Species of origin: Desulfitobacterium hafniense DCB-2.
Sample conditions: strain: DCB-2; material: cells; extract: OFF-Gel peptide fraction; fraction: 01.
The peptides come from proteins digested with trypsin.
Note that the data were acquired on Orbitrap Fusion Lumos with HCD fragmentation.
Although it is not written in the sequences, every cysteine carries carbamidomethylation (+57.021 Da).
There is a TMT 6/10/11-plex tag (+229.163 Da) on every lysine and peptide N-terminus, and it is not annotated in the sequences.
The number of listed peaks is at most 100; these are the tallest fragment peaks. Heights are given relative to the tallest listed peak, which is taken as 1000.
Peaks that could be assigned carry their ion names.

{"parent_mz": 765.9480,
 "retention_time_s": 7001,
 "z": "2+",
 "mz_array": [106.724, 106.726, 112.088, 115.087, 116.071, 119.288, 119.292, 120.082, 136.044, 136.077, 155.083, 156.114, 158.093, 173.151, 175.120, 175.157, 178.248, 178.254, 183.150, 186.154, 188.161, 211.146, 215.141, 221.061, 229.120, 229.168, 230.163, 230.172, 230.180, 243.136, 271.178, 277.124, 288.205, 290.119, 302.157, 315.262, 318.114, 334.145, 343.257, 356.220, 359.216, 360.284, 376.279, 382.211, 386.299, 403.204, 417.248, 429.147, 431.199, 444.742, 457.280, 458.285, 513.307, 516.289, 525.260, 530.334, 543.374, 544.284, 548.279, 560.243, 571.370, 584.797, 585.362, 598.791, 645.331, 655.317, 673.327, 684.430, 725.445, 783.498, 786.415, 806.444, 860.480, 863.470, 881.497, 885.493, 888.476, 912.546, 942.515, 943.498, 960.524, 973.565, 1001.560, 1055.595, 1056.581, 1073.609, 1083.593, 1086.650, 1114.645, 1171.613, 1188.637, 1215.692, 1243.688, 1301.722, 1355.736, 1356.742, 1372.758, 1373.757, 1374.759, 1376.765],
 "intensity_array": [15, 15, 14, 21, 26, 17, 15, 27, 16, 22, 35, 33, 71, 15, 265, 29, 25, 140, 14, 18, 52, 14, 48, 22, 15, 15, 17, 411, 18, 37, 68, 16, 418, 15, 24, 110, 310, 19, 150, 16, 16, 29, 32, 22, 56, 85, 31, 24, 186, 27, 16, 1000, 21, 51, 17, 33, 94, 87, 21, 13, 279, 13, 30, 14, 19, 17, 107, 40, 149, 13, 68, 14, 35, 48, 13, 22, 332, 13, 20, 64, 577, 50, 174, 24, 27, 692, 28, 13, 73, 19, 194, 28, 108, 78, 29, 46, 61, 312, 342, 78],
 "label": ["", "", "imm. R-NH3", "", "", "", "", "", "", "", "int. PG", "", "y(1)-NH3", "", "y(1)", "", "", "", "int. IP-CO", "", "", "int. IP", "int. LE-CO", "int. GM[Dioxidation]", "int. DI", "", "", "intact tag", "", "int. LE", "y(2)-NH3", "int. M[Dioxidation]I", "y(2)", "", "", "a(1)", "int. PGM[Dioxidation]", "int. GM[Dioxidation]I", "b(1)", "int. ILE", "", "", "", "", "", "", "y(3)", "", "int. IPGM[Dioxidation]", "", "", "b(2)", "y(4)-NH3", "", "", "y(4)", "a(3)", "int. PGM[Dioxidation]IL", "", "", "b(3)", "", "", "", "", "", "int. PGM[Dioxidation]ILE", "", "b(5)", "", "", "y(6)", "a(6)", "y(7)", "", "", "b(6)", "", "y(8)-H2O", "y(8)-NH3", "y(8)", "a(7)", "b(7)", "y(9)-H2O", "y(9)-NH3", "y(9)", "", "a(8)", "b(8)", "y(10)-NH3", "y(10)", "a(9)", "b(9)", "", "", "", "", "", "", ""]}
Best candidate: LDIPGM[Dioxidation]ILEIR
Match confidence: fairly high, 90%
Molecular formula: C65[13C]4H120N15[15N]O20S; Monoisotopic mass: 1529.8690 Da; Mass error: +8.1 ppm; Matched intensity: 75%; Bonds covered: 10 of 10; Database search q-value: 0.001; Protein match: 4Fe-4S ferredoxin-type domain-containing protein (Dhaf_3083, B8G045); Position in protein: 375-385; Protein's organism: Desulfitobacterium hafniense; Measured neutral mass: 1529.881 Da